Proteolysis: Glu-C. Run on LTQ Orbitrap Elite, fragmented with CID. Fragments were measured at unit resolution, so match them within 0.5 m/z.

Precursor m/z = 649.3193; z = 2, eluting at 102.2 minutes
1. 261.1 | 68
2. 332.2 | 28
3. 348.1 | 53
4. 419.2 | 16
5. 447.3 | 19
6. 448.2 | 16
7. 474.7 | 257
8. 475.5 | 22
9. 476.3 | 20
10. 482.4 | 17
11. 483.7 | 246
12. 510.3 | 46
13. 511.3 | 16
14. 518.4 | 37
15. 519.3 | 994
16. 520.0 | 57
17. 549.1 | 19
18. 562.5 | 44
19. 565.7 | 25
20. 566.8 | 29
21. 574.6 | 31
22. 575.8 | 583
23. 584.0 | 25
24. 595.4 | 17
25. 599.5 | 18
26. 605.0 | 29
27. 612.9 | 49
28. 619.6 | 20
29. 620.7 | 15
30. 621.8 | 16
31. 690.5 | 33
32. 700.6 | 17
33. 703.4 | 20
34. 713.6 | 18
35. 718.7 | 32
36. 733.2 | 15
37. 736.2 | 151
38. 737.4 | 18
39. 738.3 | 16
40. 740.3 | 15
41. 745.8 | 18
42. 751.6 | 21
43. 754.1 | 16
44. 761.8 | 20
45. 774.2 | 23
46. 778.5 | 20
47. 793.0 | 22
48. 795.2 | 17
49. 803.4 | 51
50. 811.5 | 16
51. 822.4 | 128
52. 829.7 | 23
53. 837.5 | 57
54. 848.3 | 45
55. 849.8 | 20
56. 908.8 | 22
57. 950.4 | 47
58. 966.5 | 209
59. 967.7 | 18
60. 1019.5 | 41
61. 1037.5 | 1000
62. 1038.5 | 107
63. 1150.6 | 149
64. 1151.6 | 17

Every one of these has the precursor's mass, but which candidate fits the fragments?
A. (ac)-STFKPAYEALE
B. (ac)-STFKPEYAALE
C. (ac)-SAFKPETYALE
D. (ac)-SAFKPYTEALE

D
Matched b and y ions: 10 for A, 10 for B, 15 for C and 18 for D.

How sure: very high, 99%
Peak annotations: 261.1 y2, 332.2 y3, 822.4 y7, 950.4 y8, 348.1 b3, 736.2 b6, 837.5 b7, 966.5 b8, 483.7 b8++, 1037.5 b9, 519.3 b9++, 1150.6 b10, 474.7 b8-H2O++, 1019.5 b9-H2O, 575.8 b10++ or y10-H2O++, 1038.5 b9 13C